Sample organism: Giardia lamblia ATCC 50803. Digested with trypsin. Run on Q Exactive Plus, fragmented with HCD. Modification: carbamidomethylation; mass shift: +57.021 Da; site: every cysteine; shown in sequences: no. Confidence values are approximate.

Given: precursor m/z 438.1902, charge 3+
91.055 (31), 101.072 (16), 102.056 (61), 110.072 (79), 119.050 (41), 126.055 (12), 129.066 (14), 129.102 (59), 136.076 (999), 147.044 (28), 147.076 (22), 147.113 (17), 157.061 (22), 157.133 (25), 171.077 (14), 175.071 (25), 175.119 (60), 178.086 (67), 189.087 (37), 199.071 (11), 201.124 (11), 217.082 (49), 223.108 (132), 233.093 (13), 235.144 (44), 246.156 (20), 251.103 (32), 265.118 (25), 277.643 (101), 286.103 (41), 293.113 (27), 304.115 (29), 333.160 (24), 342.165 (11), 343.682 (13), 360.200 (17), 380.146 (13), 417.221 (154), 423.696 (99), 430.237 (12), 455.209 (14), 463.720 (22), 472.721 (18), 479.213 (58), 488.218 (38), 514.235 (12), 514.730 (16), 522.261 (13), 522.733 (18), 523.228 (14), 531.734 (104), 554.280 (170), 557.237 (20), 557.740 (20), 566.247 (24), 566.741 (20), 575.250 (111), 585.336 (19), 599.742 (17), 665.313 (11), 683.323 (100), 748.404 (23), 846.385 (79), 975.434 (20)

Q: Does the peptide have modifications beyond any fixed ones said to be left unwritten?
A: None to report.

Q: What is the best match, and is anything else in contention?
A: YSSEYEHGNAR [99%]

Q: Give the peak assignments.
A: {"y1": 175.119, "y2": 246.156, "y3": 360.200, "y4": 417.221, "y5": 554.280, "y5^2+": 277.643, "y6": 683.323, "y6^2+": 342.165, "y7": 846.385, "y7^2+": 423.696, "y8": 975.434, "y8^2+": 488.218, "y9^2+": 531.734, "y10^2+": 575.250, "b2": 251.103, "y6-18": 665.313, "y6-18^2+": 333.160, "y8-18^2+": 479.213, "y9-18^2+": 522.733, "y10-18^2+": 566.247, "y10-17^2+": 566.741, "b2-18": 233.093, "a2": 223.108, "SS-28 internal": 147.076, "SS-18 internal": 157.061, "SS internal": 175.071, "SE-28 internal": 189.087, "SE-18 internal": 199.071, "SE internal": 217.082, "EY-28 internal": 265.118, "SSE-18 internal": 286.103, "EY internal": 293.113, "SSE internal": 304.115, "SEY internal": 380.146, "immonium E": 102.056, "immonium H": 110.072, "immonium Y": 136.076}

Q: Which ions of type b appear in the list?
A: b2.

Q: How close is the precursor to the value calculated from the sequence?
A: A theoretical m/z of 438.1899 puts the error at +0.6 ppm.

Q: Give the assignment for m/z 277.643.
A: m/z: 277.643 | Ion: y5^2+ | Description: the last 5 residues (HGNAR), charge 2+